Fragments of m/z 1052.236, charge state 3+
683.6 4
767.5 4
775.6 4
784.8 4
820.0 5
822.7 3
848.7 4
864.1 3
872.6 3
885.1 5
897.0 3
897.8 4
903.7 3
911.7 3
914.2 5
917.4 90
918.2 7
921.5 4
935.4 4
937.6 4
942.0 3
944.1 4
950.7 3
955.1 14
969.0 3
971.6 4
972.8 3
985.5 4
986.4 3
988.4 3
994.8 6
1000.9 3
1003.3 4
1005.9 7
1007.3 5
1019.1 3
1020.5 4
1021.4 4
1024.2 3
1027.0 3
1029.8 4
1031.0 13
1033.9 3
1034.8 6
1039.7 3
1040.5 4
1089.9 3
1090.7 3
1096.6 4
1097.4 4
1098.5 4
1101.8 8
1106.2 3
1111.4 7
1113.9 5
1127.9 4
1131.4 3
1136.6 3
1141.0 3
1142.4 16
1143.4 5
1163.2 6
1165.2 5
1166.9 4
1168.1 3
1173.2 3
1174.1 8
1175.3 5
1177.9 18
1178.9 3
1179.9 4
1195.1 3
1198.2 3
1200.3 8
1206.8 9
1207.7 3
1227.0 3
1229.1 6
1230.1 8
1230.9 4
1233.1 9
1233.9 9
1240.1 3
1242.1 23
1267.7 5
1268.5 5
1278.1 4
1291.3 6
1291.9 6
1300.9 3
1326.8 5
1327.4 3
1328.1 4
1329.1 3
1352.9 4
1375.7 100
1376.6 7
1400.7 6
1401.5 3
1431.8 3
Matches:
1. EYIPAVQAGLEDALENGVLAGFPLIDIKAK, probable
PTMs: none; Matched intensity: 40%; Bonds covered: 4 of 29; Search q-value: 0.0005; Source protein: Elongation factor G (fusA, P80868); Location: 535-564; Order not shown by the fragments: E1-Y2, P4-V6, Q7-A8, G9-K30
Annotated peaks:
y22(2+)	1142.4
y24(2+)	1242.1
y27(2+)	1375.7
y27(3+)	917.4
y28(3+)	955.1
y23(2+) or b23(2+)	1177.9
y24-H2O(2+) or y24-NH3(2+)	1233.1

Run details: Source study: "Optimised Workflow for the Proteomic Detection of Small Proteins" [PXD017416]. The sample under study is from Bacillus subtilis subsp. subtilis str. 168. The sample: strain: 168 trp+; material: cells (intracellular proteins); extract: Arg-C digest; method: LTQ Orbitrap Elite, CID. Peptide fragmentation: CID. MS2 resolution: low (0.5 m/z tolerance).